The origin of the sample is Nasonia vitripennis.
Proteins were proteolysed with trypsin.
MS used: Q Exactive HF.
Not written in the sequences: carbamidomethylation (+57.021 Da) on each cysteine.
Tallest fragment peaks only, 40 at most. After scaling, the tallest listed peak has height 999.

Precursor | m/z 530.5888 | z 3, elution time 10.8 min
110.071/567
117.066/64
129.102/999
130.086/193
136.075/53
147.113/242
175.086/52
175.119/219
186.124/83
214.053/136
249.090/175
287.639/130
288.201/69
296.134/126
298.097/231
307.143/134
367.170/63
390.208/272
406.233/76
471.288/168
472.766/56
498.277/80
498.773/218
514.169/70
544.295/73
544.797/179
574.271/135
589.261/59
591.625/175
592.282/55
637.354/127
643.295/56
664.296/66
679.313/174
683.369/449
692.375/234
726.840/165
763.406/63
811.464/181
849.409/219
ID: HCTDKVGKDELCK 0.90
Formula: C64H108N20O23S2
Precursor mass error: +6.8 ppm
Intensity explained: 42%
Bond coverage: 7 of 12
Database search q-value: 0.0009
Measured neutral mass: 1588.745 Da
Order not fixed by the main ion series: T3-D4, K5-V6, G7-K8, D9-L11
Assigned peaks: 129.102: y1-H2O, 110.071: imm. H, 147.113: y1, 298.097: b2, 849.409: y7, 130.086: y1-NH3, 726.840: y12^2, 307.143: y2, 514.169: b4, 664.296: y5
Likely interfering peptide: TM[Oxidation]KPDPVGAK [z=2] - 249.090: b2, 471.288: y5, 589.261: b5, 683.369: y7, 811.464: y8